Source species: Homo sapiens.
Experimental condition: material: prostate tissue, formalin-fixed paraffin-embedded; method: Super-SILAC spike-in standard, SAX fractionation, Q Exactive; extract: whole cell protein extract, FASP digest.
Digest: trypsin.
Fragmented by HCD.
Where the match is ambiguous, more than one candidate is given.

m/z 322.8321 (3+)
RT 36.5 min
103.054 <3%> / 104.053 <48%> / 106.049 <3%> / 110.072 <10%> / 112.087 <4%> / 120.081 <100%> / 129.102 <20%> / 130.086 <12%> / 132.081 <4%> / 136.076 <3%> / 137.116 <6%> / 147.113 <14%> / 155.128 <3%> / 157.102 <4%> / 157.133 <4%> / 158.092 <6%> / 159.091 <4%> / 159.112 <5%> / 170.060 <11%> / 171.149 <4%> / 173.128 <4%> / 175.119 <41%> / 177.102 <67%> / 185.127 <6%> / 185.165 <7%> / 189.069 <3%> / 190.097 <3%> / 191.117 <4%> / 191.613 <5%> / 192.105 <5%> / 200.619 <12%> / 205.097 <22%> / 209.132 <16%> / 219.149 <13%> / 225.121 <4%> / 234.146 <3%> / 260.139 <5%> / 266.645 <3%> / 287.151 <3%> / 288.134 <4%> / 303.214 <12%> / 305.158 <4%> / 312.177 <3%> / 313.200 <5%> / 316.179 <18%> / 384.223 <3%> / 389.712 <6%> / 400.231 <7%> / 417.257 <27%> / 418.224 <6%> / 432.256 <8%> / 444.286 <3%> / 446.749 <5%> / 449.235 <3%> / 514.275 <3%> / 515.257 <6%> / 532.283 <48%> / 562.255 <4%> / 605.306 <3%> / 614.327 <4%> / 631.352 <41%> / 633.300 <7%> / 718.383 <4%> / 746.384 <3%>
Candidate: MGFVDNKR, 99%
Mods: none; Protein: Dipeptidyl peptidase 4 (DPP4, P27487); Location: 616-623; Species: Homo sapiens
Fragment annotation:
103.054 <3%> [unknown] / 104.053 <48%> [immonium M] / 106.049 <3%> [unknown] / 110.072 <10%> [unknown] / 112.087 <4%> [immonium R-NH3] / 120.081 <100%> [immonium F] / 129.102 <20%> [unknown] / 130.086 <12%> [unknown] / 132.081 <4%> [unknown] / 136.076 <3%> [unknown] / 137.116 <6%> [unknown] / 147.113 <14%> [unknown] / 155.128 <3%> [unknown] / 157.102 <4%> [unknown] / 157.133 <4%> [unknown] / 158.092 <6%> [y1-NH3] / 159.091 <4%> [unknown] / 159.112 <5%> [unknown] / 170.060 <11%> [unknown] / 171.149 <4%> [unknown] / 173.128 <4%> [unknown] / 175.119 <41%> [y1] / 177.102 <67%> [int GF-CO] / 185.127 <6%> [unknown] / 185.165 <7%> [unknown] / 189.069 <3%> [b2] / 190.097 <3%> [unknown] / 191.117 <4%> [unknown] / 191.613 <5%> [unknown] / 192.105 <5%> [unknown] / 200.619 <12%> [y3-NH3²⁺] / 205.097 <22%> [int GF] / 209.132 <16%> [y3²⁺] / 219.149 <13%> [unknown] / 225.121 <4%> [unknown] / 234.146 <3%> [unknown] / 260.139 <5%> [unknown] / 266.645 <3%> [y4²⁺] / 287.151 <3%> [unknown] / 288.134 <4%> [unknown] / 303.214 <12%> [y2] / 305.158 <4%> [unknown] / 312.177 <3%> [unknown] / 313.200 <5%> [unknown] / 316.179 <18%> [y5²⁺] / 384.223 <3%> [unknown] / 389.712 <6%> [y6²⁺] / 400.231 <7%> [y3-NH3] / 417.257 <27%> [y3] / 418.224 <6%> [y7²⁺] / 432.256 <8%> [unknown] / 444.286 <3%> [unknown] / 446.749 <5%> [unknown] / 449.235 <3%> [unknown] / 514.275 <3%> [y4-H2O] / 515.257 <6%> [y4-NH3] / 532.283 <48%> [y4] / 562.255 <4%> [unknown] / 605.306 <3%> [unknown] / 614.327 <4%> [y5-NH3] / 631.352 <41%> [y5] / 633.300 <7%> [unknown] / 718.383 <4%> [unknown] / 746.384 <3%> [unknown]